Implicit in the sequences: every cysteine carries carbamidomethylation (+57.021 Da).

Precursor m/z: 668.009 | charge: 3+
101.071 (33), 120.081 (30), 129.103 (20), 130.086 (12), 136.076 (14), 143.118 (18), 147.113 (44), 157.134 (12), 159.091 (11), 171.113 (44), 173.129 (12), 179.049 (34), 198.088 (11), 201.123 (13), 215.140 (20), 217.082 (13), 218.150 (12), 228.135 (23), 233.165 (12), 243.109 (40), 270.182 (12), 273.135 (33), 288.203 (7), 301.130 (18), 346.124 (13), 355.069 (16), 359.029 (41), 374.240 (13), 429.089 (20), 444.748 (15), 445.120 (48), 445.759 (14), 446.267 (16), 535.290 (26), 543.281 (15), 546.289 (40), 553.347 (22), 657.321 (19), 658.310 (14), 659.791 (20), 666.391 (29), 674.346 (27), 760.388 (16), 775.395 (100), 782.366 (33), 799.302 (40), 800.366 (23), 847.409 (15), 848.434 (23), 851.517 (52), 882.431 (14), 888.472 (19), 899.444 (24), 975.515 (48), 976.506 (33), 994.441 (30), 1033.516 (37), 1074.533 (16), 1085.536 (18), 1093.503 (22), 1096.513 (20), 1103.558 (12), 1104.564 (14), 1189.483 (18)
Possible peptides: {"VAVQGEDTVQSLTQGDGVAK": "99%"}
Intensity explained: 42%
Bonds covered: 11 of 19
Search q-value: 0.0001
Protein: Complement C3 (C3, P01024)
Protein positions: 389-408
Organism: Homo sapiens
Precursor neutral mass: 2001.005 Da
Cleavage: one end was not made by the enzyme
Fragment ions: 147.113 (y1+), 218.150 (y2+), 374.240 (y4+), 546.289 (y6+), 674.346 (y7+), 775.395 (y8+), 888.472 (y9+), 444.748 (y9++), 975.515 (y10+), 1103.558 (y11+), 171.113 (b2+), 270.182 (b3+), 899.444 (b9+), 129.103 (y1-H2O+), 130.086 (y1-NH3+), 201.123 (y2-NH3+), 657.321 (y7-NH3+), 543.281 (y11-H2O++), 782.366 (b8-H2O+), 882.431 (b9-NH3+), 143.118 (a2+), 228.135 (internal-GVA), 346.124 (internal-EDT), 101.071 (immonium Q), 1104.564 (y11+ isotope)

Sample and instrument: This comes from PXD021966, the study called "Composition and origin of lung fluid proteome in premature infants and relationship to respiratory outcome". Sampled organism(s): Homo sapiens. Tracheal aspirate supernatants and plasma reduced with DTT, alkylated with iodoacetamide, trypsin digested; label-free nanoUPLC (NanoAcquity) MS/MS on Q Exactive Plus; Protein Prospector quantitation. Sample conditions: material: tracheal aspirate; clinical group: intubated premature infant with lung injury. Peptides were generated by digestion with trypsin. Fragment ions were generated by HCD.